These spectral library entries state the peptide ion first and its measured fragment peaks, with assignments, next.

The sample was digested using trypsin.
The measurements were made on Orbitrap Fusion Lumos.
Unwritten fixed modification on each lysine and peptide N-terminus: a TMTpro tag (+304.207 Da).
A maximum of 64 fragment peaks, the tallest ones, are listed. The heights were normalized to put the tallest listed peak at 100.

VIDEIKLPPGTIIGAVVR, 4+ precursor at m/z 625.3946
136.075 : 62
159.091 : 13
221.084 : 12
225.042 : 17
226.819 : 69
239.094 : 23
274.186 : 77 = y2
295.102 : 10
299.061 : 14
305.214 : 24 = intact tag
353.180 : 5 = internal PPGT
355.069 : 11
362.235 : 7
372.723 : 7
381.227 : 7
381.729 : 10
388.287 : 26
389.212 : 5
404.280 : 17 = b1
431.262 : 8
451.319 : 24
461.304 : 7
463.785 : 9
480.797 : 5
491.802 : 5 = y10^2
497.303 : 11
501.313 : 30 = y5
512.311 : 35
517.365 : 10 = b2
522.357 : 9
525.298 : 53
540.330 : 26 = y11^2
548.372 : 16
614.398 : 18 = y6
615.372 : 15
623.405 : 12
632.392 : 16 = b3
653.913 : 95 = b6^2
660.363 : 23
688.360 : 100
696.455 : 13
710.455 : 47 = b7^2
728.468 : 13
736.435 : 6
750.437 : 23
761.436 : 39 = b4
808.385 : 12
823.429 : 25
829.511 : 19
851.422 : 49
861.519 : 6
885.547 : 6 = y9
886.550 : 9
908.555 : 7
909.445 : 8
926.562 : 56
928.583 : 5
982.605 : 25 = y10
1005.610 : 5
1023.616 : 31
1062.633 : 5 = y11-NH3
1079.653 : 27 = y11
1146.689 : 5
1683.992 : 4
Est. probability: 0.99